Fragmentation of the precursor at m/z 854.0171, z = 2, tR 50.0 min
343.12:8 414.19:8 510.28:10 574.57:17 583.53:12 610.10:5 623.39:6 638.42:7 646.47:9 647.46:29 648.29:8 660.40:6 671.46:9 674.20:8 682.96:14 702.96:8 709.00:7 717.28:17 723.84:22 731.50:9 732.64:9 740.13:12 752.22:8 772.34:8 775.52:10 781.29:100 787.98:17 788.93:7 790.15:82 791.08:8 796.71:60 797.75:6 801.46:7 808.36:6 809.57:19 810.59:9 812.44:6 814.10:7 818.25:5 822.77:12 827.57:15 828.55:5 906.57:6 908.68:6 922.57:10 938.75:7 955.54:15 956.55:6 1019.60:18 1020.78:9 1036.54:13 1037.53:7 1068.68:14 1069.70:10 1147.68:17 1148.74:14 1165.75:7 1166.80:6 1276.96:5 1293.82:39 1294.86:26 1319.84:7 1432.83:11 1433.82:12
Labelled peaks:
mz,ion
574.57,y5
671.46,y6 +P
827.57,y7 +R
955.54,y8 +Q
1068.68,y9 +I
1293.82,y11 +PK
647.46,y11²⁺
682.96,y12²⁺ +A
740.13,y13²⁺ +N
796.71,y14²⁺ +L
343.12,b3 +DLN
414.19,b4 +A
1036.54,b9
1319.84,b12 +PSV
660.40,b12²⁺
1432.83,b13 +I
781.29,b14²⁺ +K
809.57,y7-H2O
638.42,y11-H2O²⁺
1019.60,b9-NH3
810.59,y7-H2O iso1
828.55,y7 iso1
956.55,y8 iso1
1020.78,b9-NH3 iso1
1037.53,b9 iso1
1069.70,y9 iso1
1294.86,y11 iso1
1433.82,b13 iso1
Putative IDs:
1) DLNAPKIQRPSVIKK (99%)
Modifications: none
Cleavages seen: 12 of 14
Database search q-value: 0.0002
Protein match: tRNA-aminoacylation cofactor arc1 (SPAC30C2.04, Q9P6K7)
Protein positions: 201-215
Species: Schizosaccharomyces pombe

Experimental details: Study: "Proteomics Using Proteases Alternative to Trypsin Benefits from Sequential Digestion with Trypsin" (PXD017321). The sample under study is from Schizosaccharomyces pombe OY26. Sample conditions: strain: oy26; material: whole cell lysate; extract: in-gel digest with AspN. Protease: Asp-N. Acquisition: CID on LTQ Orbitrap Elite. Fragment m/z values are accurate only to about 0.5.